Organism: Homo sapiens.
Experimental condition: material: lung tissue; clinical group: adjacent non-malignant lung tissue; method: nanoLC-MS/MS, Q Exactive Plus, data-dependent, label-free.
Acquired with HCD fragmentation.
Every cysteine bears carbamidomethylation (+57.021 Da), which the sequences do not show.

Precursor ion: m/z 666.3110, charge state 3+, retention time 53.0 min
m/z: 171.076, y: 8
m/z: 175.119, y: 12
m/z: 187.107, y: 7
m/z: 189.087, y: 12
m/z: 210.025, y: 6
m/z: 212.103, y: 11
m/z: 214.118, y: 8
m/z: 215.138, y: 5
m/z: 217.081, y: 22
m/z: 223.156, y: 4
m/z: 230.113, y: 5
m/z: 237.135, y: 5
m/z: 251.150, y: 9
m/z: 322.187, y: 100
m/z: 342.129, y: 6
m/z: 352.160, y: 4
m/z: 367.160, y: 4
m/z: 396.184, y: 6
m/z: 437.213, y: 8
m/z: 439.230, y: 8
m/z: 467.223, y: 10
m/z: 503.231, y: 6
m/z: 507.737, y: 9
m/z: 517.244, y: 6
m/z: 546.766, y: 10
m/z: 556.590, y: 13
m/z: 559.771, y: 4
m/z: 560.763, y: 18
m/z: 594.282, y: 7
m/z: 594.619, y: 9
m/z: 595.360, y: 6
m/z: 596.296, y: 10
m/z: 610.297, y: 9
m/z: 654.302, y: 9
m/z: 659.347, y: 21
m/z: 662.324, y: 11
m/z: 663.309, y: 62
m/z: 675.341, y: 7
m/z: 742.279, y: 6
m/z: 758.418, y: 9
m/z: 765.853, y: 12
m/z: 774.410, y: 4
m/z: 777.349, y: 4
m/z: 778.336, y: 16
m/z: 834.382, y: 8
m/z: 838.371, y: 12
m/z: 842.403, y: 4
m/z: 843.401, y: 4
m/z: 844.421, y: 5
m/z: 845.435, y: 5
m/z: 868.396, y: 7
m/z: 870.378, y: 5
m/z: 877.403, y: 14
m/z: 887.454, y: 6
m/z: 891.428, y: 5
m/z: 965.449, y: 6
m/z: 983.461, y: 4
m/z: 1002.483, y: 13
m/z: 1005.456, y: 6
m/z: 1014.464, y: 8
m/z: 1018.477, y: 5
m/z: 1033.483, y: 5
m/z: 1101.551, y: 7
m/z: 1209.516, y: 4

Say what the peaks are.
175.119 = y1; 322.187 = y2; 437.213 = y3; 663.309 = y5; 778.336 = y6; 877.403 = y7; 1014.464 = y8; 507.737 = y8++; 765.853 = y12++; 834.382 = y13++; 556.590 = y13+++; 594.282 = y14+++; 217.081 = b2; 467.223 = b4; 742.279 = b6; 870.378 = b7; 983.461 = b8; 560.763 = b9++; 610.297 = b10++; 838.371 = b14++; 965.449 = b8-H2O; 189.087 = a2; 439.230 = a4; 223.156 = int LH-CO; 237.135 = int HV; 251.150 = int LH; 342.129 = int DPE; 352.160 = int HVD; 517.244 = int CDKL; 594.619 = y14+++ isotope

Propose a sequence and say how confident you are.
1) SELHCDKLHVDPEN[Deamidated]FR (99%)